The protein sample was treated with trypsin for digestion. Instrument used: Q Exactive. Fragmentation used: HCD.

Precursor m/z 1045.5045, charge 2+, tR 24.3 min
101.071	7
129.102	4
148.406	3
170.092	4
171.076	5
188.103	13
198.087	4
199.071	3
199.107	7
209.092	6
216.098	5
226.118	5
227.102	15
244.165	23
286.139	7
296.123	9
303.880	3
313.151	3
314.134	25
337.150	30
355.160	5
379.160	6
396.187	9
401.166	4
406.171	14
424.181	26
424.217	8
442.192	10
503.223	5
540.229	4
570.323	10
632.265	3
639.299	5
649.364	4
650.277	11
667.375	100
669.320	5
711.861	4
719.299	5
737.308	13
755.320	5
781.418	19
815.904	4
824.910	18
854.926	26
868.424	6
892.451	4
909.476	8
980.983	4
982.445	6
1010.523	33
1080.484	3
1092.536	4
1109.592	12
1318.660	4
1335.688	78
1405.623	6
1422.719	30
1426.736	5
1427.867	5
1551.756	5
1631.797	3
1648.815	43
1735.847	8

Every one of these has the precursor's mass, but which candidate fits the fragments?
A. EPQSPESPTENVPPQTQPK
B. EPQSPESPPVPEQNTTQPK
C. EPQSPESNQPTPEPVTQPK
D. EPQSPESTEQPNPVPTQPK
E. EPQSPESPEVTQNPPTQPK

Best fit: E
Ion matches (b and y): 14 for A, 14 for B, 14 for C, 15 for D and 21 for E.

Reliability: high, 99%
Interpreted peaks: 101.071 (immonium Q), 129.102 (y1-H2O), 188.103 (internal QS-CO), 198.087 (internal QS-H2O), 199.107 (a2), 209.092 (b2-H2O), 216.098 (internal QS), 226.118 (internal PQ), 227.102 (b2), 244.165 (y2), 296.123 (internal SPE-H2O), 313.151 (internal PQS), 314.134 (internal SPE), 337.150 (b3-H2O), 355.160 (b3), 401.166 (internal SPES), 424.181 (b4-H2O), 424.217 (internal PPTQ), 442.192 (b4), 540.229 (internal PESPE), 570.323 (y5), 639.299 (internal PESPEV), 649.364 (y6-H2O), 650.277 (b6-H2O), 667.375 (y6), 669.320 (internal PEVTQN), 711.861 (y13++), 737.308 (b7-H2O), 755.320 (b7), 781.418 (y7), 815.904 (y15-H2O++), 824.910 (y15++), 868.424 (y16++), 892.451 (y8-NH3), 909.476 (y8), 980.983 (y18++), 1010.523 (y9), 1080.484 (b10), 1109.592 (y10), 1318.660 (y12-NH3), 1335.688 (y12), 1405.623 (b13-H2O), 1422.719 (y13), 1551.756 (y14), 1631.797 (y15-NH3), 1648.815 (y15), 1735.847 (y16)